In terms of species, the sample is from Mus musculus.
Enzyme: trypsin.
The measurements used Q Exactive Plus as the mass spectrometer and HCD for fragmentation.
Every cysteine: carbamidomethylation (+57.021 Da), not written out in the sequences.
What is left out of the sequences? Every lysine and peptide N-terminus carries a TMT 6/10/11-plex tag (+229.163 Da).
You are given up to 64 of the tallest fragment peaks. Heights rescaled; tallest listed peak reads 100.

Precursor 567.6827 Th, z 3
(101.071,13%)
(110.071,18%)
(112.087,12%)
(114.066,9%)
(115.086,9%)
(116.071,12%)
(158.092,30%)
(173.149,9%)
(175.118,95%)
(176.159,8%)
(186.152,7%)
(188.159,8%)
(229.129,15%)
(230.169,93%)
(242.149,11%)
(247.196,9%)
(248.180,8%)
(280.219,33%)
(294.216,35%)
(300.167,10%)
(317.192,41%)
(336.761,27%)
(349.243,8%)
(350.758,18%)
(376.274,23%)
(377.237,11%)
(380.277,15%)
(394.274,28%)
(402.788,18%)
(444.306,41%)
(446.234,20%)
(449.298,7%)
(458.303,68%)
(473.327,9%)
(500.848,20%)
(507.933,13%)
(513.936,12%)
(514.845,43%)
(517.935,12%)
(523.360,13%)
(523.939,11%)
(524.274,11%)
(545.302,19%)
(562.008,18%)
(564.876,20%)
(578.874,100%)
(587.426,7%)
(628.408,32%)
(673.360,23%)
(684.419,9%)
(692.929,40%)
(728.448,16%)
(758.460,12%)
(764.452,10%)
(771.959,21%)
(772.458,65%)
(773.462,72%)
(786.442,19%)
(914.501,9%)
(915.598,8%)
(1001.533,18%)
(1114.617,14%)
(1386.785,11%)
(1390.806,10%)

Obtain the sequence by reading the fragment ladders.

At charge 3+, a precursor m/z of 567.6827 gives a neutral mass of 1700.026 Da.

y ladder as read from the C-terminus, with water plus a proton (19.018) as the base:
y1 175.118: +156.100 = R
y3 317.192: +142.074 = a gap consistent with A + A
y4 446.234: +129.042 = E
y5 545.302: +99.068 = V
y6 673.360: +128.058 = Q
y7 786.442: +113.082 = L/I
y8 914.501: +128.059 = Q
y9 1001.533: +87.032 = S
y10 1114.617: +113.084 = L/I
Mass difference, last y ion to MH+: 586.42 = K(+229.16) with the terminal +229.16

The b series is read from the N-terminus and starts from a proton (1.007):
b1 587.426: +586.419 = K(+229.16) with the terminal +229.16
b ion 915.598: +328.172 = a gap, not read here

These steps get as far as KLSQLQVE<gap 142.074>R, leaving the gaps open. Each L may be isoleucine.

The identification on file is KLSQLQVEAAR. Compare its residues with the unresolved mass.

142.074 = AA (calculated 142.074)
The whole peptide comes to 1700.035 Da, against 1700.026 measured.

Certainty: firm
Peak assignments: 101.071 imm. Q, 112.087 imm. R-NH3, 158.092 y1-NH3, 175.118 y1, 229.129 y2-NH3, 230.169 whole tag, 242.149 internal QL, 294.216 b1^2, 300.167 y3-NH3, 317.192 y3, 350.758 b2^2, 394.274 b3^2, 446.234 y4, 449.298 b4-H2O^2, 458.303 b4^2, 514.845 b5^2, 545.302 y5, 562.008 parent-NH3^3, 578.874 b6^2, 587.426 b1, 628.408 b7^2, 673.360 y6, 684.419 b8-NH3^2, 692.929 b8^2, 728.448 b9^2, 786.442 y7, 914.501 y8, 915.598 b4, 1001.533 y9, 1114.617 y10